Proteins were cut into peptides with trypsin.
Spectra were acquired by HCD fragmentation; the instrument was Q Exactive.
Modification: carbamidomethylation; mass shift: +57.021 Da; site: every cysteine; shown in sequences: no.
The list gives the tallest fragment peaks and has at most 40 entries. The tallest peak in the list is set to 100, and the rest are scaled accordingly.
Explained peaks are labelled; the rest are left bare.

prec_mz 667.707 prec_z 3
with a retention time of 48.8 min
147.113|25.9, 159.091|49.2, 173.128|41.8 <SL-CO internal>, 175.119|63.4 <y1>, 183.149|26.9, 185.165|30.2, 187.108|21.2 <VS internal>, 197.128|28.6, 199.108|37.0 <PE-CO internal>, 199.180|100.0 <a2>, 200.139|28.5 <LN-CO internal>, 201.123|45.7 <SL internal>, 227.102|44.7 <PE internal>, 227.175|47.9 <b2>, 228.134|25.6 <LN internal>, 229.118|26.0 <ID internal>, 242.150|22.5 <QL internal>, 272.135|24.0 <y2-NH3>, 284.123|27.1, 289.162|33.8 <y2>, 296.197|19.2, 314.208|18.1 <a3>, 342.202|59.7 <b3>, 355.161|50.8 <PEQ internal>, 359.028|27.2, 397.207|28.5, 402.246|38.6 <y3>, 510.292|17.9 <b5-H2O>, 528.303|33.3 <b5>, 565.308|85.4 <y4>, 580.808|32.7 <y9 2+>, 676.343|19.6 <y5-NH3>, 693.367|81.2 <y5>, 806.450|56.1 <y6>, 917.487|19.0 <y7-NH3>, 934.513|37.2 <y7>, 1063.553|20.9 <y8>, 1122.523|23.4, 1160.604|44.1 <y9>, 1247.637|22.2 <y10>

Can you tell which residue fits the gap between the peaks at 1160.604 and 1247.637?
The match is serine (S): gap 87.033, residue mass 87.032.

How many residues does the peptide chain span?
A total of 17 residues.

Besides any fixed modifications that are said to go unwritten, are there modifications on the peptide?
No modification to report.

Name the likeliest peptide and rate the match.
LIDVSLLSPEQLQYLNR (confidence 99%)